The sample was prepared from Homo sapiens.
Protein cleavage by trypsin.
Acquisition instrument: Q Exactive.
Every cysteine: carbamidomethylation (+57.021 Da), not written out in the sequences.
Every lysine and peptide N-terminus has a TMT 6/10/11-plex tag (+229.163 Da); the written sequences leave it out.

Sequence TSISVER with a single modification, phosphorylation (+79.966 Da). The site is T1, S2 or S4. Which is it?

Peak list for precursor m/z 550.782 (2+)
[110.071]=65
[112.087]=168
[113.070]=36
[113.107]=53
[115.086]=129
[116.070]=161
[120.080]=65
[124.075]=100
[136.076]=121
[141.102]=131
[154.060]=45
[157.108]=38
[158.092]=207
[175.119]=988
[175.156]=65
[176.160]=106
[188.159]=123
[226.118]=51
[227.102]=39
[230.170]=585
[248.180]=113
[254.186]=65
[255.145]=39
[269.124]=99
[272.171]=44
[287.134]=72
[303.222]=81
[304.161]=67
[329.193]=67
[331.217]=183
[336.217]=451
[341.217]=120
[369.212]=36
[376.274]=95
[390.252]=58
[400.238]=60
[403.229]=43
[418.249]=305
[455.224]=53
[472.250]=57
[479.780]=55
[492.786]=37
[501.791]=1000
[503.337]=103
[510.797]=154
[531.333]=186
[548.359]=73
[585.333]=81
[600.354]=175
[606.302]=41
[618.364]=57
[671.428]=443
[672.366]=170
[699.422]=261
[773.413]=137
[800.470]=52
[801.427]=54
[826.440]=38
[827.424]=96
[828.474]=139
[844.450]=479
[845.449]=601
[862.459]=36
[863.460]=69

Result: site S4, TSIS[Phospho]VER. The fragment evidence, b(2) at 418.249 and b(3) at 531.333, agrees with S4 but not with S2. ion(s): b(1) at 331.217, b(2) at 418.249 and b(3) at 531.333 | fits: S4 | does not fit: T1.

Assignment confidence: very high, 99%
Fragment assignments: imm R-NH3 112.087, y(1)-H2O 157.108, y(1)-NH3 158.092, y(1) 175.119, whole tag 230.170, y(2)-NH3 287.134, a(1) 303.222, y(2) 304.161, b(1) 331.217, a(2) 390.252, b(2)-H2O 400.238, y(3) 403.229, b(2) 418.249, y(4)-H3PO4 472.250, precursor-H3PO4(2+) 501.791, a(3) 503.337, b(3) 531.333, y(5)-H3PO4 585.333, b(4)-H3PO4 600.354, y(6)-H3PO4 672.366, b(5)-H3PO4 699.422